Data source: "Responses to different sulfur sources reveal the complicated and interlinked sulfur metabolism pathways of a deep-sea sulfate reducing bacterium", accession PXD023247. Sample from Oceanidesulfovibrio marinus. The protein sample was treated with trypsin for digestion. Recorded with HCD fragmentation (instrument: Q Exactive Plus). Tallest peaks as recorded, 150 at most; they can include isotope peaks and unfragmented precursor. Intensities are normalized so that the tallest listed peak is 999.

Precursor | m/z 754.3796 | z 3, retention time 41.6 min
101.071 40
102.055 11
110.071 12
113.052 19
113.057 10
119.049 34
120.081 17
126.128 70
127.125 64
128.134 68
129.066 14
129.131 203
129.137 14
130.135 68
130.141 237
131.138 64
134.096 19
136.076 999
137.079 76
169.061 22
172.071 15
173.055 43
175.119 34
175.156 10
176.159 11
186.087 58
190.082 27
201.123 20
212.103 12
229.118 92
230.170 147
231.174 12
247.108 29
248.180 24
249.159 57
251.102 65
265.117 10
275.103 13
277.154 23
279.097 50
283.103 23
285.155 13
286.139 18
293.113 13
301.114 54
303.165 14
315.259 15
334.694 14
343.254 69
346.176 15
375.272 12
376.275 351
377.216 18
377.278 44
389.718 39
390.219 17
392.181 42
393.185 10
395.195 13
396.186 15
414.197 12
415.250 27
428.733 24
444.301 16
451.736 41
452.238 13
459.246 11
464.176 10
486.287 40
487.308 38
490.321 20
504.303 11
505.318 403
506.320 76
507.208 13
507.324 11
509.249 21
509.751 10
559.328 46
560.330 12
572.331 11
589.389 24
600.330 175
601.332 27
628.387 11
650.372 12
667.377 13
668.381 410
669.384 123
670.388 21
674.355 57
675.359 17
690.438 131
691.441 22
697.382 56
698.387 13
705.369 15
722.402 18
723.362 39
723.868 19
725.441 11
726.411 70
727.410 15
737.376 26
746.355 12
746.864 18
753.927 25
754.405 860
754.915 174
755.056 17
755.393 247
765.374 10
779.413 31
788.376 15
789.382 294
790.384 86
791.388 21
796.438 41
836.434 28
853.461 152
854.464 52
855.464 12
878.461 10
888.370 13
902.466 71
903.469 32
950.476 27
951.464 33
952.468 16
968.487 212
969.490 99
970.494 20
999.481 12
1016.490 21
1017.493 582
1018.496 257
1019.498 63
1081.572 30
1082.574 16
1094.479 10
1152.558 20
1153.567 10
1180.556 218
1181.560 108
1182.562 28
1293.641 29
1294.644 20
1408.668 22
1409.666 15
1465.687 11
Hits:
#1 (+229.16)-LTDDDIDYIDGQYEK(+229.16) (99%)
Mods: a TMT 6/10/11-plex tag on the N-terminus and a TMT 6/10/11-plex tag on K15 | Chemical formula: C94[13C]8H155N19[15N]2O36 | Monoisotopic mass: 2260.1153 Da | Mass error: +0.8 ppm | Share of listed intensity explained: 72% | Bond coverage: 14 of 14 | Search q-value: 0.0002 | Protein match: CsbD family protein (DQK91_05600, A0A6P1ZHT1) | Location: 24-38 | Protein's organism: Oceanidesulfovibrio marinus | Precursor neutral mass: 2260.117 Da
Peak identities: 101.07 (imm. Q); 102.06 (imm. E); 126.13 (tag reporter); 127.13 (tag reporter); 128.13 (tag reporter); 129.13 (tag reporter); 129.14 (tag reporter); 130.14 (tag reporter); 130.14 (tag reporter); 131.14 (tag reporter); 136.08 (imm. Y); 137.08 (imm. Y 13C); 173.06 (internal-DG); 186.09 (internal-GQ); 201.12 (internal-DI-CO); 229.12 (internal-DI); 230.17 (whole tag); 231.17 (whole tag 13C); 249.16 (internal-YI-CO); 251.10 (internal-DY-CO); 265.12 (internal-YE-CO); 275.10 (internal-YE-H2O); 277.15 (internal-YI); 279.10 (internal-DY); 286.14 (internal-IDG); 293.11 (internal-YE); 301.11 (internal-DGQ); 315.26 (a1); 334.69 (y3++); 343.25 (b1); 376.28 (y1); 377.28 (y1 13C); 389.72 (y4-H2O++); 390.22 (y4-H2O++ 13C); 392.18 (internal-IDY); 393.19 (internal-IDY 13C); 414.20 (internal-IDGQ); 444.30 (b2); 464.18 (internal-DGQY); 487.31 (y2-H2O); 505.32 (y2); 506.32 (y2 13C); 507.21 (internal-DIDY); 507.32 (y2 13C2); 559.33 (b3); 560.33 (b3 13C); 650.37 (y3-H2O); 668.38 (y3); 669.38 (y3 13C); 670.39 (y3 13C2); 674.36 (b4); 675.36 (b4 13C); 779.41 (y4-NH3); 789.38 (b5); 790.38 (b5 13C); 791.39 (b5 13C2); 796.44 (y4); 836.43 (y5-NH3); 853.46 (y5); 854.46 (y5 13C); 855.46 (y5 13C2); 902.47 (b6); 903.47 (b6 13C); 950.48 (y6-H2O); 951.46 (y6-NH3); 952.47 (y6-NH3 13C); 968.49 (y6); 969.49 (y6 13C); 970.49 (y6 13C2); 999.48 (b7-H2O); 1017.49 (b7); 1018.50 (b7 13C); 1019.50 (b7 13C2); 1081.57 (y7); 1082.57 (y7 13C); 1152.56 (a8); 1153.57 (a8 13C); 1180.56 (b8); 1181.56 (b8 13C); 1182.56 (b8 13C2); 1293.64 (b9); 1294.64 (b9 13C); 1408.67 (b10); 1409.67 (b10 13C); 1465.69 (b11)